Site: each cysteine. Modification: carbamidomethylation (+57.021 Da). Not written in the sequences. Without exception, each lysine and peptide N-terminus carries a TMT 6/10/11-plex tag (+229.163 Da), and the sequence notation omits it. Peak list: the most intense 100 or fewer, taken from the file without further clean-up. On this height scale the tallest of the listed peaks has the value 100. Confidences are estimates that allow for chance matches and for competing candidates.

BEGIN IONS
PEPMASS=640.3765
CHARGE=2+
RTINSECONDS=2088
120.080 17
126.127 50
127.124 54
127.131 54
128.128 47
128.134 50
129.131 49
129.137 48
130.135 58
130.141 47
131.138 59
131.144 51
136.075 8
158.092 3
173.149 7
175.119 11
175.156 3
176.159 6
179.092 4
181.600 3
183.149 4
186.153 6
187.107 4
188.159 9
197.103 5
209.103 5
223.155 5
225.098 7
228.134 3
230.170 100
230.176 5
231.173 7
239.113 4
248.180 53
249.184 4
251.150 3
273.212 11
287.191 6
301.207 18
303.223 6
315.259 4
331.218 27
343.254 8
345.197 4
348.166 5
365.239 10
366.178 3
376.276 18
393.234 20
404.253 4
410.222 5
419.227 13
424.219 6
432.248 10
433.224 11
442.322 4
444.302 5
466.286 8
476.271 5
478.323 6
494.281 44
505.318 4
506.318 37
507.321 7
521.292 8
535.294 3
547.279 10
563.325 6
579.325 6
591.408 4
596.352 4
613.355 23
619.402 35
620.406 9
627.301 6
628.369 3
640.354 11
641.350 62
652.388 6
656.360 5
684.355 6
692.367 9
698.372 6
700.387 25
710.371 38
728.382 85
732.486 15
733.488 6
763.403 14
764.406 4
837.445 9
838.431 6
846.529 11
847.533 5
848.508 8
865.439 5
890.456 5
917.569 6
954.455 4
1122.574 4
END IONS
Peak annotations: cleaved tag 230.170 | tag reporter 131.138 | tag reporter 130.135 | tag reporter 127.124 | tag reporter 127.131 | tag reporter 131.144 | tag reporter 126.127 | tag reporter 128.134 | tag reporter 129.131 | tag reporter 129.137 | tag reporter 130.141 | tag reporter 128.128 | y1 376.276 | b1 301.207 | Imm-F 120.080 | a1 273.212 | b2 432.248 | y5 848.508 | cleaved tag isotope 231.173 | y3 652.388 | a2 404.253 | y2 505.318 | b4 628.369
Peptide: AMPVFEK (prob. 90%)
Modifications: only the fixed ones | Chemical formula: C54[13C]8H100N10[15N]2O14S | Calculated mass: 1278.7412 Da | Mass error: -2.1 ppm | From protein: FAT atypical cadherin 1 (Fat1, A0A8I6AQL3) | Location: 2202-2208 | Measured neutral mass: 1278.738 Da

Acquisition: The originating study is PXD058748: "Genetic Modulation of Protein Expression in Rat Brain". The sample under study is from Rattus norvegicus. Experimental condition: material: whole brain. Proteins were subjected to digestion with trypsin. Which instrument and fragmentation? Orbitrap Fusion and HCD.